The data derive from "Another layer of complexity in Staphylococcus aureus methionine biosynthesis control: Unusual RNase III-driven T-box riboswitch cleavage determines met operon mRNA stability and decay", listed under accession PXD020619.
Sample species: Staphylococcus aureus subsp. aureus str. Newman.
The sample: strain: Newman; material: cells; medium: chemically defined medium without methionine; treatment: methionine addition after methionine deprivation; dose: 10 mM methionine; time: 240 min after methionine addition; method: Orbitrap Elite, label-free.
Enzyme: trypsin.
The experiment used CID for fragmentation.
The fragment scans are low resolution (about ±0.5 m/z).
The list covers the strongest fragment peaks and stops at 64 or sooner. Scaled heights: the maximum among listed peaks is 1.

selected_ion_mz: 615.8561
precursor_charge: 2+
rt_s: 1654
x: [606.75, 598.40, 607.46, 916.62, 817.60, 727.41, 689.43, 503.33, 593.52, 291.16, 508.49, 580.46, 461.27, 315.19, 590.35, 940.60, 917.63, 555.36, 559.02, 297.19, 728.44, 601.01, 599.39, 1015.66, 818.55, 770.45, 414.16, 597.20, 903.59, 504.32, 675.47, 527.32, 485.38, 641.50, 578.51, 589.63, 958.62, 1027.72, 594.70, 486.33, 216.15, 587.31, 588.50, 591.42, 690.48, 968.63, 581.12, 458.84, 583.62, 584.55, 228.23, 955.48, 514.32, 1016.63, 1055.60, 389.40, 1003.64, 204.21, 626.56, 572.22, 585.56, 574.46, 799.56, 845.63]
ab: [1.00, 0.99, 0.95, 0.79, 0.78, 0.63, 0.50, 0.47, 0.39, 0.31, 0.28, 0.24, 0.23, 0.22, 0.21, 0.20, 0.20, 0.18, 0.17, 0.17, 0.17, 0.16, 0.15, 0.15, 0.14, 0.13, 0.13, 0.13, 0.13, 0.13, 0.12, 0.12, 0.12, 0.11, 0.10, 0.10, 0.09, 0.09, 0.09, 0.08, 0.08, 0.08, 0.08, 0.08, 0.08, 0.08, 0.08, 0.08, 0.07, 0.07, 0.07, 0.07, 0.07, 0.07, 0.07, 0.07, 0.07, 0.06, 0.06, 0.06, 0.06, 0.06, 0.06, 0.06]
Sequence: not identified